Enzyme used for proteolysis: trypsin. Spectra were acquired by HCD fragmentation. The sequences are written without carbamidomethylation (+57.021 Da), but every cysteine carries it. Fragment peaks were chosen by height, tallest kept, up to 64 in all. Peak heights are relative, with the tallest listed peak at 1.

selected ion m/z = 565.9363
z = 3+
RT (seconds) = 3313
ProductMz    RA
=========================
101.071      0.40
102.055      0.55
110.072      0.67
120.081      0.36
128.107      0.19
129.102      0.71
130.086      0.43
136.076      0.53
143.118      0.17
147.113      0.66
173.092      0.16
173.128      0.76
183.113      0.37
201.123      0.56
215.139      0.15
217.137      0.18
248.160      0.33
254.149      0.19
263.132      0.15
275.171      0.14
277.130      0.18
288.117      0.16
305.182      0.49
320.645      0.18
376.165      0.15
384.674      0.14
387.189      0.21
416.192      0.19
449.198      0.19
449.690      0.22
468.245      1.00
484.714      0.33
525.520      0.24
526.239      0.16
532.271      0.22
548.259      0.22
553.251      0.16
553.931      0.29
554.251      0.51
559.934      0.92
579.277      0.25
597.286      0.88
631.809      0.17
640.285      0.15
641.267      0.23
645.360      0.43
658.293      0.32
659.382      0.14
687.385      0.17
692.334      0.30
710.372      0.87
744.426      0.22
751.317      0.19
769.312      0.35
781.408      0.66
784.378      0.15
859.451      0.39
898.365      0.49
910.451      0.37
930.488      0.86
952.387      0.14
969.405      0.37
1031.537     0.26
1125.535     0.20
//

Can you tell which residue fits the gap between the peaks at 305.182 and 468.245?
The gap is 163.063, which matches tyrosine (Y), residue mass 163.063.

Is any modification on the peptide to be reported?
Yes. Mods: deamidation on Q8.

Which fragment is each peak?
- 101.07: a1
- 102.06: imm(E)
- 110.07: imm(H)
- 120.08: imm(F)
- 129.10: y1-H2O
- 130.09: y1-NH3
- 136.08: imm(Y)
- 147.11: y1
- 248.16: y2
- 277.13: b5-H2O++
- 305.18: y3
- 320.65: b6-H2O++
- 384.67: b7-H2O++
- 416.19: b4-H2O
- 449.20: b8-H2O++
- 449.69: b8-NH3++
- 468.25: y4
- 484.71: b9-H2O++
- 553.25: b5-H2O
- 559.93: parent-H2O+++
- 579.28: y5-H2O
- 597.29: y5
- 631.81: y11++
- 640.29: b6-H2O
- 641.27: b6-NH3
- 658.29: b6
- 710.37: y6
- 781.41: y7
- 784.38: y14++
- 898.37: b8-NH3
- 910.45: y8
- 969.41: b9-NH3
- 1125.54: y10

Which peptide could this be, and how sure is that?
1. QGTFHSQQ(deam)ALEYGTK [90%]
2. QGTFHSQ(deam)QALEYGTK [5%]

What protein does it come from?
Succinate--CoA ligase [ADP/GDP-forming] subunit alpha, mitochondrial (SUCLG1, P53597), residues 67 to 81.

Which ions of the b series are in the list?
b6.

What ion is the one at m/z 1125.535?
m/z 1125.535 is y10: the last 10 residues (SQQALEYGTK), charge 1+.